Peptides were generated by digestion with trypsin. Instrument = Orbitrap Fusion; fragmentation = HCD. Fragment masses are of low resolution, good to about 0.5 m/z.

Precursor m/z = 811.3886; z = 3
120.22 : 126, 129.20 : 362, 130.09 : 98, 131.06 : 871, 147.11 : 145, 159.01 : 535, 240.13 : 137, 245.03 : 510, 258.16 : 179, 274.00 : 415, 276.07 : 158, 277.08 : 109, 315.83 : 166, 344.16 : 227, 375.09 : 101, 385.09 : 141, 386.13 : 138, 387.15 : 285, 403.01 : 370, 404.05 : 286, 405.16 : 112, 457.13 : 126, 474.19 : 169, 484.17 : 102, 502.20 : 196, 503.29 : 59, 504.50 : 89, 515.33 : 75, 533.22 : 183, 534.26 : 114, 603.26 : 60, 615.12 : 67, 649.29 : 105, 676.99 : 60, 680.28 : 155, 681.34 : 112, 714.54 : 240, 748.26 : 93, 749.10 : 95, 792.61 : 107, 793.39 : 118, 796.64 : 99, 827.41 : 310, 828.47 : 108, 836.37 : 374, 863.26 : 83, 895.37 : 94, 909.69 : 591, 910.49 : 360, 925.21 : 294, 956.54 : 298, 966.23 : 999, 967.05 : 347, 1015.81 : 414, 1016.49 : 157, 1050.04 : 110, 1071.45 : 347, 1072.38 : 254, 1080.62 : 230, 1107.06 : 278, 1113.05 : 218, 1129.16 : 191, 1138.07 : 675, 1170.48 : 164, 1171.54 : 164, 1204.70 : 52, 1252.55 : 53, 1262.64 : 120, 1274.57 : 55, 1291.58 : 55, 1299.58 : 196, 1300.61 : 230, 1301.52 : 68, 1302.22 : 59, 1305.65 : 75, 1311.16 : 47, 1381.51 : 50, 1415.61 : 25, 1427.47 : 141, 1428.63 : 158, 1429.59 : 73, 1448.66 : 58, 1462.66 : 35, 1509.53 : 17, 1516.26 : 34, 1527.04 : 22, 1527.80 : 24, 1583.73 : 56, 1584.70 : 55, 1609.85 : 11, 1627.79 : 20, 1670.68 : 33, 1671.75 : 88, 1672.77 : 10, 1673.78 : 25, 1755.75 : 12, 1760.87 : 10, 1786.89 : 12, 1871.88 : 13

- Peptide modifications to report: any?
  Modifications to report: none.

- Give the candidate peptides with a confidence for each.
  SADEVLFSGVKEVDEFFEQEK
Confidence: firm

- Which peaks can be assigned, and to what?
  imm. F at 120.22, a2+ at 131.06, y1+ at 147.11, b2+ at 159.01, b3+ at 274.00, y2+ at 276.07, a4+ at 375.09, b4-H2O+ at 385.09, y3-NH3+ at 387.15, b4+ at 403.01, a5+ at 474.19, b5-H2O+ at 484.17, b5+ at 502.20, y4-H2O+ at 515.33, y4+ at 533.22, b6+ at 615.12, y5+ at 680.28, y11++ at 714.54, y13++ at 792.61, y6+ at 827.41, y6+ isotope at 828.47, y14++ at 836.37, y15++ at 909.69, y7+ at 956.54, y16++ at 966.23, y17++ at 1015.81, y8+ at 1071.45, y8+ isotope at 1072.38, y9+ at 1170.48, b12+ at 1262.64, y10+ at 1299.58, y11+ at 1427.47, y11+ isotope at 1428.63, y13+ at 1583.73, y13+ isotope at 1584.70, y14+ at 1670.68

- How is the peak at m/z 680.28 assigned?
  m/z 680.28 is assigned as y5+, that is, the last 5 residues (FEQEK), charge 1+.

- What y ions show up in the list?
  y1, y2, y4, y5, y6, y7, y8, y9, y10, y11, y13, y14, y15, y16 and y17.

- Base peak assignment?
  Ion: y16++. m/z: 966.23. Corresponds to the last 16 residues (LFSGVKEVDEFFEQEK), charge 2+.

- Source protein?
  Sorting nexin (snx5.S, A0A1L8G1U3), residues 207 to 227.